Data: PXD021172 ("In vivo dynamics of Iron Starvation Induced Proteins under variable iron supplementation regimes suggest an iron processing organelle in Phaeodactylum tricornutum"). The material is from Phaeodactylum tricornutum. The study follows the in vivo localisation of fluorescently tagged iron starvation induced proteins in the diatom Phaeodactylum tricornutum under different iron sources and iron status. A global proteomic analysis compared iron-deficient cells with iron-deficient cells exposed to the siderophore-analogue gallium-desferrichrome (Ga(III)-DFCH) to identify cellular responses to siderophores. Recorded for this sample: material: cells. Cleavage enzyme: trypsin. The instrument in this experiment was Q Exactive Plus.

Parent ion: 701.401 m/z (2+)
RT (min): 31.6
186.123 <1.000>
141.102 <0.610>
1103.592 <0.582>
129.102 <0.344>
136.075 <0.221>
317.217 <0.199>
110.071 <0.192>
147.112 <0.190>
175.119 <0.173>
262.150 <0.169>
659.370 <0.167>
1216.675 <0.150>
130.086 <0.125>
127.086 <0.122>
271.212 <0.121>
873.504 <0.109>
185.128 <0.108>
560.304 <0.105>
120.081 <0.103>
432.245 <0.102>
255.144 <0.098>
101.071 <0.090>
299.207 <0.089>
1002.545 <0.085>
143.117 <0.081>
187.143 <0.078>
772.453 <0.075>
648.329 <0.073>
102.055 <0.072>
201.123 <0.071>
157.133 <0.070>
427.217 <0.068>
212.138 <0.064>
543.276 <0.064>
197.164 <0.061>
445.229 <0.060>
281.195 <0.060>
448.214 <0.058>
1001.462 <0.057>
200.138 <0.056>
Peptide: (cam)-KITETIVQDGLK
Confidence: 0.85
Also possible: none found
Modified residues: carbamidomethylation on the N-terminus
Calculated monoisotopic mass: 1400.7875 Da
Order not fixed by the main ion series: G10-L11
What each peak is:
m/z 147.112: y1
m/z 317.217: y3
m/z 432.245: y4
m/z 560.304: y5
m/z 659.370: y6
m/z 772.453: y7
m/z 873.504: y8
m/z 1002.545: y9
m/z 1103.592: y10
m/z 1216.675: y11
m/z 186.123: b1
m/z 299.207: b2
m/z 129.102: y1-H2O
m/z 130.086: y1-NH3
m/z 543.276: y5-NH3
m/z 281.195: b2-H2O
m/z 271.212: a2
m/z 445.229: internal ITET
m/z 101.071: Q immonium
m/z 102.055: E immonium